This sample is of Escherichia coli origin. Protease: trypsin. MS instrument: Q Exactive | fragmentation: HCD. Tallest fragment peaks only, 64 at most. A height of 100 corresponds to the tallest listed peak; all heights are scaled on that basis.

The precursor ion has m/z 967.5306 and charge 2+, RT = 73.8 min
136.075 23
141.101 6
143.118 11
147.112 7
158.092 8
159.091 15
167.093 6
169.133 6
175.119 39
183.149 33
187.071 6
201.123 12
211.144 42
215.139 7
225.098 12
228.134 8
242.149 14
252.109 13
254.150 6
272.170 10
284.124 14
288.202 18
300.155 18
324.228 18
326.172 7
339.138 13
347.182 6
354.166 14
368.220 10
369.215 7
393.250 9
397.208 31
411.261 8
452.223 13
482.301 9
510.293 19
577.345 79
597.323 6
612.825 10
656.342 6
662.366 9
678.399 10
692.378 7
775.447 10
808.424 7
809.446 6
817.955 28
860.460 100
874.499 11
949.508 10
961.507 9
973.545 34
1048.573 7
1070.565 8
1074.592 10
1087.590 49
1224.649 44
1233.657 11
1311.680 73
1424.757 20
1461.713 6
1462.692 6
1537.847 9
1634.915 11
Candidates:
* ADLPLLSHNLPADFAALR (99%)
Modified residues: none
Intensity explained: 77%
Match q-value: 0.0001
Source protein: Threonine synthase (thrC, P00934)
Position in protein: 404-421
Observed mass: 1933.047 Da
Order not shown by the fragments: A1-D2, P11-A12, F14-A16
Marked peaks: 860.460 = y8, 577.345 = y5, 1311.680 = y12, 1087.590 = y10, 1224.649 = y11, 211.144 = int LP, 175.119 = y1, 973.545 = y9, 183.149 = int LP-CO, 397.208 = b4, 817.955 = y15(2+), 1424.757 = y13, 510.293 = b5, 324.228 = int LPL, 288.202 = y2, 300.155 = b3, 284.124 = int PAD, 339.138 = int SHN, 452.223 = int LSHN, 252.109 = int HN, 225.098 = int SH, 201.123 = int LS, 874.499 = y16(2+), 1074.592 = b10, 612.825 = y11(2+), 1537.847 = y14, 961.507 = b9, 228.134 = int NL, 411.261 = int PLLS, 158.092 = y1-NH3, 1070.565 = y10-NH3, 692.378 = y6, 369.215 = a4, 326.172 = int DLP, 656.342 = y12(2+), 187.071 = b2, 809.446 = y15-NH3(2+)